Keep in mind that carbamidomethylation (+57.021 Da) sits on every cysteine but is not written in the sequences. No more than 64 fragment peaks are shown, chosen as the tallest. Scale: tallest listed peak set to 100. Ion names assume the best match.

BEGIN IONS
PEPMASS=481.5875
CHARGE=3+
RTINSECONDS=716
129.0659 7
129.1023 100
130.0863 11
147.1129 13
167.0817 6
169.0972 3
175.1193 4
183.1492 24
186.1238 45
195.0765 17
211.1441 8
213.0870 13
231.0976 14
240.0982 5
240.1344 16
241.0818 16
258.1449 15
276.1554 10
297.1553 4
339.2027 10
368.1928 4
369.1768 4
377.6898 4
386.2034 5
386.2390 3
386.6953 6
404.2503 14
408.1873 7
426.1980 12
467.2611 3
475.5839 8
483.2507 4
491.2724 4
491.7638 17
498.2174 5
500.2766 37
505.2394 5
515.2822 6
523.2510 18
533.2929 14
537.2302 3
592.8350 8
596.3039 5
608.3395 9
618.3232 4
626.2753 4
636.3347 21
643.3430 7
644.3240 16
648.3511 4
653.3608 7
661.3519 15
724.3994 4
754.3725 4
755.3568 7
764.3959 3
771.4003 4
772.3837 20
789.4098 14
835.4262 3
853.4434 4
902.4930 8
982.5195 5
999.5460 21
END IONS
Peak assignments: 129.1023 -> y1-H2O | 130.0863 -> y1-NH3 | 147.1129 -> y1 | 183.1492 -> internal PL-CO | 186.1238 -> internal GK | 211.1441 -> internal PL | 231.0976 -> a2 | 241.0818 -> b2-H2O | 258.1449 -> y2-H2O | 276.1554 -> y2 | 339.2027 -> internal PLQ | 386.2034 -> y6-H2O²⁺ | 386.2390 -> y3-H2O | 386.6953 -> y6-NH3²⁺ | 404.2503 -> y3 | 426.1980 -> b4-H2O | 467.2611 -> internal PLQQ | 475.5839 -> precursor-H2O³⁺ | 491.2724 -> y8-H2O²⁺ | 491.7638 -> y8-NH3²⁺ | 500.2766 -> y8²⁺ | 515.2822 -> y4-H2O | 523.2510 -> b5-H2O | 533.2929 -> y4 | 592.8350 -> y10²⁺ | 596.3039 -> internal PLQQE | 636.3347 -> b6-H2O | 643.3430 -> y5-H2O | 644.3240 -> y5-NH3 | 648.3511 -> y11-H2O²⁺ | 661.3519 -> y5 | 724.3994 -> internal PLQQEK | 764.3959 -> b7-H2O | 771.4003 -> y6-H2O | 772.3837 -> y6-NH3 | 789.4098 -> y6 | 902.4930 -> y7 | 982.5195 -> y8-NH3 | 999.5460 -> y8
Call: EEGKPLQQEKEK (almost certain, 99%)
Modified residues: none | Elemental formula: C61H103N17O23 | Calculated mass: 1441.7413 Da | Precursor mass error: -0.4 ppm | Intensity explained: 79% | Bonds covered: 9 of 11 | Protein match: Neurofilament medium polypeptide (NEFM, P07197) | Protein positions: 763-774 | Residues whose order the peaks leave open: G3-K4

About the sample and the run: Species of origin: Homo sapiens. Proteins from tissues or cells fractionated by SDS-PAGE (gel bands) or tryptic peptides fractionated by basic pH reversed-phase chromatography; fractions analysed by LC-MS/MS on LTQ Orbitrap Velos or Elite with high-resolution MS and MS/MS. The sample: clinical group: histologically normal; time: adult; material: spinal cord; extract: SDS-PAGE gel protein fractionation; method: gel fractionation, LTQ Orbitrap Elite; fraction: 06. The proteins underwent trypsin digestion. Fragmentation mode: HCD.